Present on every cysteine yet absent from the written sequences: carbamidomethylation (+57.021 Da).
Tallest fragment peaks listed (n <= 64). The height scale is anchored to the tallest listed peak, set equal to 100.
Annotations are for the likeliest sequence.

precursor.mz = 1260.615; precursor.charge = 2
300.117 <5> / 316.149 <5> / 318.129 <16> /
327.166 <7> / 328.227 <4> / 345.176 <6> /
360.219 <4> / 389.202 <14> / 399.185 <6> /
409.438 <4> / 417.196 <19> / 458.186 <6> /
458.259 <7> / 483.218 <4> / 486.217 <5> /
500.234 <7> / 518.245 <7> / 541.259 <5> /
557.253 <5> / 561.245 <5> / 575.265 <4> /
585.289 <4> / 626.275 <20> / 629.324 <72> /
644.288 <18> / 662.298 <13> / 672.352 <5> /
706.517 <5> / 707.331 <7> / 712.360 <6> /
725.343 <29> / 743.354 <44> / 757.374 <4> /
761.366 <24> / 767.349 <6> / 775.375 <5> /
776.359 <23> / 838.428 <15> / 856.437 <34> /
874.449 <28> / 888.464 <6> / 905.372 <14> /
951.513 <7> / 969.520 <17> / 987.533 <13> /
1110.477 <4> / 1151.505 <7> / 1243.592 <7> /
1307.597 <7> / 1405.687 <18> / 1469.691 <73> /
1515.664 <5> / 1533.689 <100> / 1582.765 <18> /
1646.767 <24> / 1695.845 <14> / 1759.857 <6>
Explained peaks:
y14+ 1533.689
y14-CH4SO+ 1469.691
y6+ 629.324
b8-H2O+ 743.354
b9-H2O+ 856.437
b9+ 874.449
b8+ 761.366
y15+ 1646.767
y7+ 776.359
b4+ 417.196
b7-H2O+ 644.288
y15-CH4SO+ 1582.765
b10-H2O+ 969.520
b3+ 318.129
a4+ 389.202
b7+ 662.298
b10+ 987.533
b5-H2O+ 500.234
y12+ 1307.597
b5+ 518.245
y10+ 1151.505
y12-CH4SO+ 1243.592
b4-H2O+ 399.185
y14++ 767.349
y16+ 1759.857
y7-CH4SO+ 712.360
int. VTGS 345.176
b3-H2O+ 300.117
b6-H2O+ 557.253
int. TDV 316.149
y3+ 360.219
b6+ 575.265
int. PGDNV 483.218
Proposed sequence: TTDVTGSVILPEGVEM[Oxidation]VM[Oxidation]PGDNVK
Match probability: 99%
Monoisotopic mass: 2519.2135 Da; Cleavages seen: 13 of 23; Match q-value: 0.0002; Source protein: Elongation factor Tu (tuf, B9L7I8); Residues whose order the peaks leave open: T1-D3, P11-E12, G13-V14, E15-V17, P19-D21, N22-K24

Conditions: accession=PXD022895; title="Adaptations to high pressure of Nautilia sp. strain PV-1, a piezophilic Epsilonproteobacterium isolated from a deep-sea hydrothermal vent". The sample material stems from Nautilia sp. PV-1. Recorded for this sample: strain: PV-1; material: cells; genome: NZ_CP026530. Proteolysis: trypsin. Instrument used: Q Exactive HF.